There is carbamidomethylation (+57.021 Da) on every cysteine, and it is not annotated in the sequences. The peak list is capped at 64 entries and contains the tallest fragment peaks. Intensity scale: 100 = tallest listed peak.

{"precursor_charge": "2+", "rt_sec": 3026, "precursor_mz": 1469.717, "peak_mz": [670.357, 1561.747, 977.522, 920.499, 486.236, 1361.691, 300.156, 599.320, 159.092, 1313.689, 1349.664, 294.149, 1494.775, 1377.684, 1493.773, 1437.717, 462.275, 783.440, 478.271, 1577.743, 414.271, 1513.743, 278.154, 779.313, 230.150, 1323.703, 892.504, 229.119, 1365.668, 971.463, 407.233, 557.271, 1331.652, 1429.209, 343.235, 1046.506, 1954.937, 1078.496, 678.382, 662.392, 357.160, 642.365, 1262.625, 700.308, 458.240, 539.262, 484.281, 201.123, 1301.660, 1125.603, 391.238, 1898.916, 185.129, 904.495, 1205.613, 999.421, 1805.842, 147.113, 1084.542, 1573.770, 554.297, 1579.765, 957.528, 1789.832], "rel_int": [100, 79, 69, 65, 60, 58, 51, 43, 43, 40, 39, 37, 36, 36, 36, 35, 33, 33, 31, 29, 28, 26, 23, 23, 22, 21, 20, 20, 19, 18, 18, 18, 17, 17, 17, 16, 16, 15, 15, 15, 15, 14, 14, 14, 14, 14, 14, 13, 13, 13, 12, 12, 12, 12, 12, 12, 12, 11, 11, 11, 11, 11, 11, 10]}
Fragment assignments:
- 147.113: y1
- 278.154: y2
- 391.238: y3
- 462.275: y4
- 662.392: y6
- 904.495: y8
- 1377.684: y12
- 1078.496: y20(2+)
- 229.119: b2
- 300.156: b3
- 486.236: b4
- 599.320: b5
- 670.357: b6
- 783.440: b7
- 920.499: b8
- 977.522: b9
- 1205.613: b11
- 1349.664: b13
- 1561.747: b15
- 1805.842: b17
- 1313.689: y12-64
- 1954.937: y19-64
- 1046.506: y20-64(2+)
- 1331.652: b13-18
- 201.123: a2
- 458.240: a4
- 642.365: a6
- 892.504: a8
- 1437.717: precursor-64(2+)
- 185.129: internal LA
- 159.092: immonium W
Best candidate: DLAWIALHGPMGSPDPM[Oxidation]QTNQSIAIMK, confident, 98%
PTMs: oxidation on M17 | Molecular formula: C128H204N34O39S3 | Matched intensity: 60% | Bonds covered: 18 of 26 | Neutral mass: 2937.419 Da

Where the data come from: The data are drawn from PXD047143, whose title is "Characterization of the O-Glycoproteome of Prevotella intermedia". Sample: Prevotella intermedia ATCC 25611 = DSM 20706. The proteins were cleaved with trypsin. Data acquired on Orbitrap Fusion Lumos.